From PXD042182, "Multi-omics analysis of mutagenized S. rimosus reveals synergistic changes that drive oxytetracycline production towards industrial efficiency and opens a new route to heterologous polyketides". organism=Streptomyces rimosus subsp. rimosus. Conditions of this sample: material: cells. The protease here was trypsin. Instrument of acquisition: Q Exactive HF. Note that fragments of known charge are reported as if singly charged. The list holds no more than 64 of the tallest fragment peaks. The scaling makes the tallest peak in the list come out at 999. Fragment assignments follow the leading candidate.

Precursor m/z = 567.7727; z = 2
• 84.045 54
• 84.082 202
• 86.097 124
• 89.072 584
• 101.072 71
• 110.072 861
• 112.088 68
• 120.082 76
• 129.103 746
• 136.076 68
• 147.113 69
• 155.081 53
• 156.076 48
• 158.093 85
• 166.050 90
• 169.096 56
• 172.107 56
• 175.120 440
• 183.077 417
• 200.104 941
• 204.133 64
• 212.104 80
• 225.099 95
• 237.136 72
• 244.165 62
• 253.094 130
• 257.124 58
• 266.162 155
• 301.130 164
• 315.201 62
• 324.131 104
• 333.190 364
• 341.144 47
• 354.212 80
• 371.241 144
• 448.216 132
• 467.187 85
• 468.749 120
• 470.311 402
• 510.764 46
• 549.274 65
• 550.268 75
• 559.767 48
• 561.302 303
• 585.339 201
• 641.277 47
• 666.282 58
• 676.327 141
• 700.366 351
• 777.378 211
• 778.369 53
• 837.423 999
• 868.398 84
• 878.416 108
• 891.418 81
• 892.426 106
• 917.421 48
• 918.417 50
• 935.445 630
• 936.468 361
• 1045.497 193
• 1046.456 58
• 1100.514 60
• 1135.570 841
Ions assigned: 84.045 (Q-NH3 immonium); 86.097 (L/I immonium); 101.072 (Q immonium); 112.088 (R-NH3 immonium); 158.093 (y1-NH3); 172.107 (a2); 175.120 (y1); 183.077 (b2-NH3); 200.104 (b2); 257.124 (b3); 333.190 (y3); 341.144 (b4-NH3); 448.216 (y4); 561.302 (y5); 676.327 (y6); 777.378 (y7); 878.416 (y8); 918.417 (y9-NH3); 935.445 (y9); 1045.497 (y10-H2O)
Match: AQGTTDLDTGR
Assignment confidence: very high
Mods: none | Calculated mass: 1133.5313 Da | Error: -0.4 ppm | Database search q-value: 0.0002 | Protein: Dihydrolipoyl dehydrogenase (lpd2, A0ABY3Z5H4) | Species: Streptomyces rimosus | Observed mass: 1133.531 Da | Order taken from the database: A1-Q2, T9-G10